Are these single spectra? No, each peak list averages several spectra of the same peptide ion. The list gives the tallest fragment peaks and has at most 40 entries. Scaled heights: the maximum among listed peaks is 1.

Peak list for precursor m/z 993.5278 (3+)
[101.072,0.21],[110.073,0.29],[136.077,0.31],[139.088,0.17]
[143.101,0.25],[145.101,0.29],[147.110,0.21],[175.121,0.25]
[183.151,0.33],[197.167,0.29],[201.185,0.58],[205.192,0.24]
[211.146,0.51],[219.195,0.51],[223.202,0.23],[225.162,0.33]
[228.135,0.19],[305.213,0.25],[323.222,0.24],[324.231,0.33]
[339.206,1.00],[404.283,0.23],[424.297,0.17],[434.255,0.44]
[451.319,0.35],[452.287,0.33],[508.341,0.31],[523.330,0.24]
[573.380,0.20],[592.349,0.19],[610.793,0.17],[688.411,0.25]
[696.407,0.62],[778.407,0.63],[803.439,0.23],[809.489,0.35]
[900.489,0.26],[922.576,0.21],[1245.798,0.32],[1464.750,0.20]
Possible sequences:
  [+304.2054]-EWGTPC[+57.0215]NAQGEAQPLLILGMGK[+304.2054]: 90%
PTMs: an iTRAQ 8-plex tag on the N-terminus, carbamidomethylation on C6 and an iTRAQ 8-plex tag on K22; Formula: C117[13C]14H212N34[15N]2O38S2; Explained intensity: 44%; Cleavages seen: 8 of 21; Taxon: Escherichia coli; Residues the ladder does not order: W2-T4, P5-Q13, P14-L16, G19-M20
Annotation: 101.072 (imm. Q); 305.213 (intact tag); 324.231 (PLL internal); 339.206 (QPL internal); 434.255 (b1); 451.319 (y1); 452.287 (QPLL internal); 508.341 (y2); 592.349 (a2); 696.407 (y4); 778.407 (b4); 809.489 (y5); 922.576 (y6); 1245.798 (y9)

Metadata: The specimen is from Escherichia coli. Fragmentation method: HCD.